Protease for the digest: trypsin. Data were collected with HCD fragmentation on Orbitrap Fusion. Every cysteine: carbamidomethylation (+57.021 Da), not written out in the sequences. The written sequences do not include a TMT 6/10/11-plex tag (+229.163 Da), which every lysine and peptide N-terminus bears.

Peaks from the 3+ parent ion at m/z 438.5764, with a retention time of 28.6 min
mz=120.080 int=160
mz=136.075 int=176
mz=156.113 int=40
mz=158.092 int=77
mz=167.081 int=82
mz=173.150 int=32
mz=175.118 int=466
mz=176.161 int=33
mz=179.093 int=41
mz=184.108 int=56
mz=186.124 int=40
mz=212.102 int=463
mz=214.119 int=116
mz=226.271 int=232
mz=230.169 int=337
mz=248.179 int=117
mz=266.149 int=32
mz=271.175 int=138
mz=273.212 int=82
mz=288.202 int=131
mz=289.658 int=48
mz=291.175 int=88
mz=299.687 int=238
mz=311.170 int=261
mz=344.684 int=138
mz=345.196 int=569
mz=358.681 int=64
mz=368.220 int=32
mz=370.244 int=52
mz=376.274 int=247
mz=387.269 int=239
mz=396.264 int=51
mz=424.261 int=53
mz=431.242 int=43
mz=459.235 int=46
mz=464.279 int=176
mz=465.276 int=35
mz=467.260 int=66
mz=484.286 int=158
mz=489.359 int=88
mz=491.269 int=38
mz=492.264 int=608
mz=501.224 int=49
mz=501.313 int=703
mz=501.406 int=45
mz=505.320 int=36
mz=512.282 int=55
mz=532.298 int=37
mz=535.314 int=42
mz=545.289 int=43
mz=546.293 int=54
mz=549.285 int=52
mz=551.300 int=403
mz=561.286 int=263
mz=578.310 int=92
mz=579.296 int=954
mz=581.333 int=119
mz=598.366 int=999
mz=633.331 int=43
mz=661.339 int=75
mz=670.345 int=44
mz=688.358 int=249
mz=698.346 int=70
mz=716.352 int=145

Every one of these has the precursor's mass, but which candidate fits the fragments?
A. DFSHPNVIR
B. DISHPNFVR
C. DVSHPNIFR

Answer: A, DFSHPNVIR. How many b and y ions does each candidate match? 12 for A, 2 for B and 2 for C.

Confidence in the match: confident
Peaks accounted for:
175.118,y1
288.202,y2
387.269,y3
501.313,y4
598.366,y5
299.687,y5^2
368.220,y6^2
345.196,b1
492.264,b2
579.296,b3
716.352,b4
358.681,b4^2
158.092,y1-NH3
271.175,y2-NH3
370.244,y3-NH3
484.286,y4-NH3
581.333,y5-NH3
291.175,y5-NH3^2
561.286,b3-H2O
698.346,b4-H2O
551.300,a3
688.358,a4
184.108,int PN-CO
186.124,int NV-CO
212.102,int PN
214.119,int NV
311.170,int PNV
120.080,F immonium
230.169,cleaved tag